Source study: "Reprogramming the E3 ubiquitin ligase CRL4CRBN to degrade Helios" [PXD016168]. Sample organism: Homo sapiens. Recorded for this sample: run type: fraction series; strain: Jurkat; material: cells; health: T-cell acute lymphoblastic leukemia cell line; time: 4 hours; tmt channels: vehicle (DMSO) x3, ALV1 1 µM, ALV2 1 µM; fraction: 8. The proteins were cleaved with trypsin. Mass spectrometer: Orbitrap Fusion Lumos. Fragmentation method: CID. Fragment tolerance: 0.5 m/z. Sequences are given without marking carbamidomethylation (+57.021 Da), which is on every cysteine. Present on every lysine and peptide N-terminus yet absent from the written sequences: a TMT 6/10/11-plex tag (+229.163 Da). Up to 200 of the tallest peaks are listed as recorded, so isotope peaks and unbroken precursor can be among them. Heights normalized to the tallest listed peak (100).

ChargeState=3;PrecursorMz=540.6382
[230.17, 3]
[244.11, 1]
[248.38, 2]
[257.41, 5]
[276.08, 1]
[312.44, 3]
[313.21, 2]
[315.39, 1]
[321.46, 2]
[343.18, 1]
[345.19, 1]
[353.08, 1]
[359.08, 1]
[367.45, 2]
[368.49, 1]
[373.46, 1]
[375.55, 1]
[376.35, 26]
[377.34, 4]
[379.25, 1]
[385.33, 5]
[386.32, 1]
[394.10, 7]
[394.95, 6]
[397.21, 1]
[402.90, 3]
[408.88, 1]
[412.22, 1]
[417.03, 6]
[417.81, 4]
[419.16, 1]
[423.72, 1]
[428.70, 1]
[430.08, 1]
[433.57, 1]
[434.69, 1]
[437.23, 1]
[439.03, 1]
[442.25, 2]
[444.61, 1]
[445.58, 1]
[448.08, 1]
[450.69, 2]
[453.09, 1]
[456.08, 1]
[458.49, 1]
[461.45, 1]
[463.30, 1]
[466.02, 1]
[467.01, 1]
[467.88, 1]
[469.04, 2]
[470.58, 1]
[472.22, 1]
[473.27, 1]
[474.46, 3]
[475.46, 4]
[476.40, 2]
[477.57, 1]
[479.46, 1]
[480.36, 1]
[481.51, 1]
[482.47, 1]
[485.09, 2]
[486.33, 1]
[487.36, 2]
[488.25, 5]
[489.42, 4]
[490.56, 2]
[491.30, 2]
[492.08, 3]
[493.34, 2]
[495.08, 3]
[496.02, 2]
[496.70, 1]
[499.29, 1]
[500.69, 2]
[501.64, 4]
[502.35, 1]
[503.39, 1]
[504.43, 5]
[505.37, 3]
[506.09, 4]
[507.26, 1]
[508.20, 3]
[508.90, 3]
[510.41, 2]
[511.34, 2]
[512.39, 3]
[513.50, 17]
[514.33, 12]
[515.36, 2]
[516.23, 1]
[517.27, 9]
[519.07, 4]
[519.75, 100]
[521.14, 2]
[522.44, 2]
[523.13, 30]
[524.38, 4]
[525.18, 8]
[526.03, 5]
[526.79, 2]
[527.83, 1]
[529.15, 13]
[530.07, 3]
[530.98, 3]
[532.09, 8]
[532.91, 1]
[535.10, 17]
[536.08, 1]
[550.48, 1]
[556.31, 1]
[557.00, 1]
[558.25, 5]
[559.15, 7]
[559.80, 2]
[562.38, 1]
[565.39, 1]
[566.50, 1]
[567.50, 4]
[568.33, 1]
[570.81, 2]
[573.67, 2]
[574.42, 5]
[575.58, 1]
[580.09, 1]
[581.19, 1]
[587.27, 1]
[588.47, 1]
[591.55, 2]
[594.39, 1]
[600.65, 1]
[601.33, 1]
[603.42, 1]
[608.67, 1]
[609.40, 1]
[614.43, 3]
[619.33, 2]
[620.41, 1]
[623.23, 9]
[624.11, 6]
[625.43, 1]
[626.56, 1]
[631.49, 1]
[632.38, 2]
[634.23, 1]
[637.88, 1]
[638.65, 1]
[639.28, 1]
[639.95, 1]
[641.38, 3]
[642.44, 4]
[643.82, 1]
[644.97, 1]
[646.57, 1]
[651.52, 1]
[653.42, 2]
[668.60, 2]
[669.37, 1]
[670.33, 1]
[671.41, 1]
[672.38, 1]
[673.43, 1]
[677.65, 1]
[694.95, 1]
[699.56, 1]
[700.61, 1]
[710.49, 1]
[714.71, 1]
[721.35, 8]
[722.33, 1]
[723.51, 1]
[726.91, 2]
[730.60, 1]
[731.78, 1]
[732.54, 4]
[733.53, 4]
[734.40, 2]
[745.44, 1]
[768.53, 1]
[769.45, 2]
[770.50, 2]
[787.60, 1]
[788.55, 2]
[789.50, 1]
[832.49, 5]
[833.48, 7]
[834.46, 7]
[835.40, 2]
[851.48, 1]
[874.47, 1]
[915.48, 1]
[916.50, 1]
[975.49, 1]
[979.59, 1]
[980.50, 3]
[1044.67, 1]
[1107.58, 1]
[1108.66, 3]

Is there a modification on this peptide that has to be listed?
Yes, the peptide bears oxidation on M2.

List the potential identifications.
IM(+15.99)ENVFQHK
Match confidence: 99%

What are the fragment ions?
376.35 y1
377.34 y1 M+1
513.50 y2
535.10 prec-H2O+++
623.23 b8++
641.38 y3
788.55 y4
789.50 y4 M+1
832.49 b5

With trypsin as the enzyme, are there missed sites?
Missed sites: 0.

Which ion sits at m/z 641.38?
m/z 641.38 is identified as y3, representing the last 3 residues (QHK), charge 1+.

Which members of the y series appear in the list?
y1, y2, y3 and y4.